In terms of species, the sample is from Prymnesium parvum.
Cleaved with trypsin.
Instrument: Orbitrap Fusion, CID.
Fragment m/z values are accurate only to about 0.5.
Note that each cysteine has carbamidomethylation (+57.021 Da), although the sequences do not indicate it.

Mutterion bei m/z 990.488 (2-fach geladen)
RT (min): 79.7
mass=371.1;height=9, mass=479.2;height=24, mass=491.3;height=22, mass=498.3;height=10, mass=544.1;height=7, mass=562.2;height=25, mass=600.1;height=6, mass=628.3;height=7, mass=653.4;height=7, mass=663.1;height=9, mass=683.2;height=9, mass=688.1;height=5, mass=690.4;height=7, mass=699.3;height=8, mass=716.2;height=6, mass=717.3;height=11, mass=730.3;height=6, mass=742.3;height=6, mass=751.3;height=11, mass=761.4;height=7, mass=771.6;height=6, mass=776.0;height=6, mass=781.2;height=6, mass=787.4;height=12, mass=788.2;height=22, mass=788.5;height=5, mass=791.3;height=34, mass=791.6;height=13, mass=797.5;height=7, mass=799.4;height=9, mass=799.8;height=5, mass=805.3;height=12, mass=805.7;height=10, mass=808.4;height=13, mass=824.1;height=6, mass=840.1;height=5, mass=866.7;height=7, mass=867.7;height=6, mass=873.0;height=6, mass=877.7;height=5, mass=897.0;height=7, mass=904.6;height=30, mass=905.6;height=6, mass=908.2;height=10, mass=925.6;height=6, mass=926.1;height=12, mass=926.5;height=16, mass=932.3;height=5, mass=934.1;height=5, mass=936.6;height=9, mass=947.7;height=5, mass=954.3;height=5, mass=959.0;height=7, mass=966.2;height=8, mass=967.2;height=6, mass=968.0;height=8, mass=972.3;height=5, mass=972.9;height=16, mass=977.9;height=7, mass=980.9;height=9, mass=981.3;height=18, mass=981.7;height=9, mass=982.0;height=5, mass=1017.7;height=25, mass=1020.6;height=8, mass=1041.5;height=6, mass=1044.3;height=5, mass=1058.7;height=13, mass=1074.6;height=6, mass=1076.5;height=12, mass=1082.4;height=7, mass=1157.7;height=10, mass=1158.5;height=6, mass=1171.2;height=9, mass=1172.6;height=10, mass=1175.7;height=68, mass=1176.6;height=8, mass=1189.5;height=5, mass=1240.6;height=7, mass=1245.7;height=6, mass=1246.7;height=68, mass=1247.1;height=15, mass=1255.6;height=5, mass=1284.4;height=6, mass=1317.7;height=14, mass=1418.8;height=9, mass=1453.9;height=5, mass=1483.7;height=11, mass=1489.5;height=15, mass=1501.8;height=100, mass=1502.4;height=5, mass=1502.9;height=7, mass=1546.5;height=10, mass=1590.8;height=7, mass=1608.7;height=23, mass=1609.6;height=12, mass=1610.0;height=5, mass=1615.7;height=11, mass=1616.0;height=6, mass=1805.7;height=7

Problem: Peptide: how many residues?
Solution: It has 20 residues.

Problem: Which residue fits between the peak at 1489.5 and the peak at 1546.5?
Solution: Taking the difference yields 57.0, in agreement with glycine (G), residue mass 57.0.

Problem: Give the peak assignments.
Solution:
  491.3 y5
  562.2 y6 +A
  690.4 y7 +Q
  791.3 y8 +T
  904.6 y9 +I
  1017.7 y10 +L
  1175.7 y12 +GT
  1246.7 y13 +A
  1317.7 y14 +A
  1501.8 y16 +PS
  808.4 y17++ +N
  479.2 b4
  663.1 b6 +PS
  805.3 b8 +AA
  1076.5 b11 +GTL
  1189.5 b12 +I
  1418.8 b14 +TQ
  1489.5 b15 +A
  1546.5 b16 +G
  1805.7 b19 +SAT
  1157.7 y12-H2O
  1483.7 y16-H2O
  716.2 b7-H2O
  717.3 b7-NH3
  787.4 b8-H2O
  788.2 b8-NH3
  1172.6 b12-NH3
  1615.7 y17 or b17-H2O
  981.3 precursor-H2O++
  905.6 y9 M+1
  1176.6 y12 M+1

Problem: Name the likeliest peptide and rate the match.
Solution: NSYNPSAAGTLITQAGSATR
Confidence: near certain, 99%